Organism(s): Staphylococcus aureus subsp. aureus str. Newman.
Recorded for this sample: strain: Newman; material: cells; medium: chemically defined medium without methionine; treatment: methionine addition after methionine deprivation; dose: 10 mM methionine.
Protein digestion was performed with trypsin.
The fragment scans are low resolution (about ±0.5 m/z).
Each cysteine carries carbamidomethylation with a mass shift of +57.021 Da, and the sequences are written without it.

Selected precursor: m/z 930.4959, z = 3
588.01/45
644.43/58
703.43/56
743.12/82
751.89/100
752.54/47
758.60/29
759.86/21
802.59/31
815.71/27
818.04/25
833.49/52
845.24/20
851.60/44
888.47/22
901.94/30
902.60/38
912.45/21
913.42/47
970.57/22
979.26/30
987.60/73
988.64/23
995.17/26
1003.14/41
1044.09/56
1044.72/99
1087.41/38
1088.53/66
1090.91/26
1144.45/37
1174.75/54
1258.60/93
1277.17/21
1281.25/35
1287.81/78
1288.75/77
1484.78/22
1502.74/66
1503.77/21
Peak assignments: y7 at 703.43; y8 at 802.59; y10 at 987.60; y11 at 1088.53; y15 at 1502.74; y15++ at 751.89; y19++ at 979.26; b7 at 833.49; b10 at 1174.75; b10++ at 588.01; b11 at 1287.81; b11++ at 644.43; b15++ at 851.60; b16++ at 901.94; b19++ at 1044.09; b20++ at 1087.41; b21++ at 1144.45; y15-H2O at 1484.78; y10 iso1 at 988.64; b11 iso1 at 1288.75; y15 iso1 at 1503.77
Candidates, best first: {"RVSPFFVPMLIPDMATGQVSIDLGAK": 0.90}
PTMs: none | Error: +0.1 ppm | Share of listed intensity explained: 59% | Backbone bonds with an ion: 9 of 25 | Observed mass: 2788.466 Da | Stretches of unproven order: R1-V7, P8-L10, P12-A15, G17-Q18, D22-K26